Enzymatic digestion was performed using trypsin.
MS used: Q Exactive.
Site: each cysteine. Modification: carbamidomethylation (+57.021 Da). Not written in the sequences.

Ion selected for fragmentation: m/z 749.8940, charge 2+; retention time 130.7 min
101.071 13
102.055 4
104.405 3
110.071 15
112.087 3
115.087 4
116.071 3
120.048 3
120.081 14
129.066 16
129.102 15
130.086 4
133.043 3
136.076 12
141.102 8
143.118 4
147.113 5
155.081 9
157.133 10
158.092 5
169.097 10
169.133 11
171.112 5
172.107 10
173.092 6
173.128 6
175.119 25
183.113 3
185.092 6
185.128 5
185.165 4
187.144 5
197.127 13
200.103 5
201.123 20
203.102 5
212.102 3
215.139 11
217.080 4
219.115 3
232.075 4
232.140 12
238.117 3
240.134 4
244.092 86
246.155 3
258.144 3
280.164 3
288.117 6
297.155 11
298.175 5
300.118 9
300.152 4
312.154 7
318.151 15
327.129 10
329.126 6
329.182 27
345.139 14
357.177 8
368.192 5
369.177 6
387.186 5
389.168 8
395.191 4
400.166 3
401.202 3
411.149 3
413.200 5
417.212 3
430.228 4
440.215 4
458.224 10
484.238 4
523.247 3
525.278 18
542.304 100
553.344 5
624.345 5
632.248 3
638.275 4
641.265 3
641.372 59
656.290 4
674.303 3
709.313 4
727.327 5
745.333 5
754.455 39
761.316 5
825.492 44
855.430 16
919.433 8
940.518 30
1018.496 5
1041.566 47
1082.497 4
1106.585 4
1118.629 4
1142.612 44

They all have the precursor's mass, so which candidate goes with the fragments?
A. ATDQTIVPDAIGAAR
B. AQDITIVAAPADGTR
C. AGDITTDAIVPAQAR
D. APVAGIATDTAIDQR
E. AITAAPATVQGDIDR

Answer: C
Matching the b and y ions to the spectrum gives 5 for A, 2 for B, 15 for C, 3 for D and 2 for E.

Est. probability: 0.99
Assigned peaks:
- 542.304: y5
- 244.092: b3
- 641.372: y6
- 1041.566: y10
- 825.492: y8
- 1142.612: y11
- 754.455: y7
- 940.518: y9
- 329.182: a4
- 175.119: y1
- 525.278: y5-NH3
- 129.066: b2
- 101.071: a2
- 197.127: int VP
- 297.155: int PAQ
- 215.139: int IT
- 169.133: int VP-CO
- 172.107: int AQ-CO
- 157.133: int AI-CO
- 169.097: int PA
- 458.224: b5
- 141.102: int PA-CO
- 357.177: b4
- 389.168: int TTDA
- 288.117: int TDA
- 185.092: int TT-H2O
- 200.103: int AQ
- 185.128: int AI
- 203.102: int TT
- 187.144: int IT-CO
- 727.327: b8-H2O
- 745.333: b8
- 387.186: int GDIT
- 624.345: y6-NH3
- 158.092: y1-NH3
- 368.192: int PAQA
- 430.228: a5
- 656.290: b7-H2O
- 300.152: int DAI
- 440.215: b5-H2O
- 217.080: int TD
- 246.155: y2
- 674.303: b7
- 401.202: int TDAI
- 112.087: imm(R-NH3)